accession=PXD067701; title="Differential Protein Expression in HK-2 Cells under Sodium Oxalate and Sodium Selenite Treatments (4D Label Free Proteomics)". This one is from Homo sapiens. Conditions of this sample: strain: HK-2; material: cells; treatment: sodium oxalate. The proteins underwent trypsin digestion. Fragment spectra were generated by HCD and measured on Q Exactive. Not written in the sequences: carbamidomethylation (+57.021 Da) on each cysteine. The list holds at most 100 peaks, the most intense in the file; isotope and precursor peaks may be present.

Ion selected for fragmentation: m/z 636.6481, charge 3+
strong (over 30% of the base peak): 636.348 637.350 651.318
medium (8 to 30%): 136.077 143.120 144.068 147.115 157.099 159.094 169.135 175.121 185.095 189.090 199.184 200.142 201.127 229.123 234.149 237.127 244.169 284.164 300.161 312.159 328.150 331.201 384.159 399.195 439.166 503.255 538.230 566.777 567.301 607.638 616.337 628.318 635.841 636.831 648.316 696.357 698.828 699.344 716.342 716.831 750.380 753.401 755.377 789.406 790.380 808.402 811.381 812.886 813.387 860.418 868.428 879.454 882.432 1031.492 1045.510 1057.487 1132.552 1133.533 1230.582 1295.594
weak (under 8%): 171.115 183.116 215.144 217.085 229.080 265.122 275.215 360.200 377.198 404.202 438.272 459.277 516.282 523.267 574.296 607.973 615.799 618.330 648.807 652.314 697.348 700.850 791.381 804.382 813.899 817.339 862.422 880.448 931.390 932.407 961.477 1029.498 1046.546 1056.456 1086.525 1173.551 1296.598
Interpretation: SPVDLTYTYDHLGDSPK (99%)
Mods: none
Elemental formula: C85H126N20O30
Calculated mass: 1906.8949 Da
Mass error: +14.4 ppm
Intensity explained: 30%
Backbone bonds with an ion: 15 of 16
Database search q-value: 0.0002
Protein match: NADH-ubiquinone oxidoreductase 75 kDa subunit, mitochondrial (NDUFS1, P28331)
Protein positions: 434-450
Neutral mass: 1906.922 Da
Termini: one end was not made by the enzyme
Residues whose order the peaks leave open: G13-D14
Matched peaks:
  136.077 imm Y
  147.115 y1
  157.099 a2
  185.095 b2
  244.169 y2
  284.164 b3
  300.161 y6-NH3^2
  312.159 internal-PVD
  331.201 y3
  377.198 y7^2
  399.195 b4
  503.255 y5
  566.777 y10^2
  607.638 y16^3
  607.973 y16^3+i
  616.337 y6
  648.316 y11^2
  698.828 y12^2
  753.401 y7
  755.377 y13^2
  804.382 y14-NH3^2
  812.886 y14^2
  813.387 y14^2+i
  862.422 y15^2
  868.428 y8
  1031.492 y9
  1132.552 y10
  1295.594 y11
  1296.598 y11+i